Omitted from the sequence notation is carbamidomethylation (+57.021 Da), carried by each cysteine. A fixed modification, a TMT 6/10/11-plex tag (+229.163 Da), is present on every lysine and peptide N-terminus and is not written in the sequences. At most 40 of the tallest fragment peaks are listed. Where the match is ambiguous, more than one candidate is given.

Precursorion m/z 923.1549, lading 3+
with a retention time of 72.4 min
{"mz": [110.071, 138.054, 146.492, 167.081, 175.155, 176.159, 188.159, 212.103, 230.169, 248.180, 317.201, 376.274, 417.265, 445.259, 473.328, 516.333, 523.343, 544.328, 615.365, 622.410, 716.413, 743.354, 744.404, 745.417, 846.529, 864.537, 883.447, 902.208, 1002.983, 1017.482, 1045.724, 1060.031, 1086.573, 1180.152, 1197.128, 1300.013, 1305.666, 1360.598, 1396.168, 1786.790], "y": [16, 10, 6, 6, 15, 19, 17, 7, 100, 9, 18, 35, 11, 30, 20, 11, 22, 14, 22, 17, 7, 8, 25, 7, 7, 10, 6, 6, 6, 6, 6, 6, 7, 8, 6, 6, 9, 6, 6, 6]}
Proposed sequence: SQVAELNDDDKDDEIVFK, 0.99
Modifications: only the fixed ones | Error: -3.7 ppm | Backbone bonds with an ion: 9 of 17 | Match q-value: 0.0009 | Protein's organism: Homo sapiens | Precursor neutral mass: 2766.443 Da | Order not shown by the fragments: L6-D13, E14-I15
What each peak is: 230.17 (intact tag); 317.20 (b1); 376.27 (y1); 417.27 (a2); 445.26 (b2); 516.33 (a3); 523.34 (y2); 544.33 (b3); 615.37 (b4); 622.41 (y3); 716.41 (a5); 744.40 (b5); 846.53 (y5-H2O); 864.54 (y5)

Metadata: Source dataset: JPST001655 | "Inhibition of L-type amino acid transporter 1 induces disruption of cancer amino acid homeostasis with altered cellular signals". Origin (species): Homo sapiens. Phosphoproteomics of three human biliary tract cancer cell lines treated briefly with the LAT1 inhibitor JPH203 versus untreated controls. Cells were treated for 15 or 30 minutes to find immediate phosphorylation signaling changes. The digestion used trypsin. These spectra were measured on Q Exactive.